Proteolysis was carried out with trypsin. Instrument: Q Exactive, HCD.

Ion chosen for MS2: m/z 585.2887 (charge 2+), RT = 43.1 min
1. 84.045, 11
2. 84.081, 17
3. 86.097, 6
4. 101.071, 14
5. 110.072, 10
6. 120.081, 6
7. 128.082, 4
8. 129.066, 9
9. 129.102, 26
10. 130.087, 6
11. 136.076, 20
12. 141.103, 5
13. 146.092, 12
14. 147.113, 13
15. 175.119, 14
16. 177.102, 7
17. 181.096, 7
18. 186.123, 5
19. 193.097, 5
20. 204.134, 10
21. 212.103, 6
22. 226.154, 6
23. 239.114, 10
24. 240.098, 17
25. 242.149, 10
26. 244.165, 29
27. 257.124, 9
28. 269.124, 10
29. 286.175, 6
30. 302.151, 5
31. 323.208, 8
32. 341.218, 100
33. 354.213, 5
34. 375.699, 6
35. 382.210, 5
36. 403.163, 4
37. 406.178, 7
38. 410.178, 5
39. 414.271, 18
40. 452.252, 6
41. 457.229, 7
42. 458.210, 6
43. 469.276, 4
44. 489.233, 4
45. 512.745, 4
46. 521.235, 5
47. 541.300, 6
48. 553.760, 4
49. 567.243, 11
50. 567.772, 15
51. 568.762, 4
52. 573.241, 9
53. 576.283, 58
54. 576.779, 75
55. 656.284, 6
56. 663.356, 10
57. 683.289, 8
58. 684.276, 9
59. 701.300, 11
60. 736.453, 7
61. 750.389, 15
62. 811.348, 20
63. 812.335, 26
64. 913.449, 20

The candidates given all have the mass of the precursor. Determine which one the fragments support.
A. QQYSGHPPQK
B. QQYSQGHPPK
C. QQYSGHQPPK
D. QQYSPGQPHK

C, i.e. QQYSGHQPPK. b and y ions matched in the spectrum: 9 for A, 9 for B, 11 for C and 7 for D.

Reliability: high
Fragment annotation: {"y3": 341.218, "precursor-NH3^2+": 576.779, "precursor-H2O^2+": 576.283, "y2": 244.165, "y1-H2O": 129.102, "b7-NH3": 812.335, "y8": 913.449, "imm Y": 136.076, "b7-H2O": 811.348, "b2-NH3": 240.098, "imm K-NH3": 84.081, "y7": 750.389, "a1": 101.071, "y1": 147.113, "b6": 701.300, "imm Q-NH3": 84.045, "y6": 663.356, "b2-H2O": 239.114, "imm H": 110.072, "b6-NH3": 684.276, "b2": 257.124, "b6-H2O": 683.289, "y3-H2O": 323.208, "y8^2+": 457.229, "b7-H2O^2+": 406.178, "y4-NH3": 452.252, "y1-NH3": 130.087, "y2-H2O": 226.154, "y7^2+": 375.699, "internal-SGHQ": 410.178, "y4": 469.276, "b3-NH3": 403.163, "y9-NH3^2+": 512.745}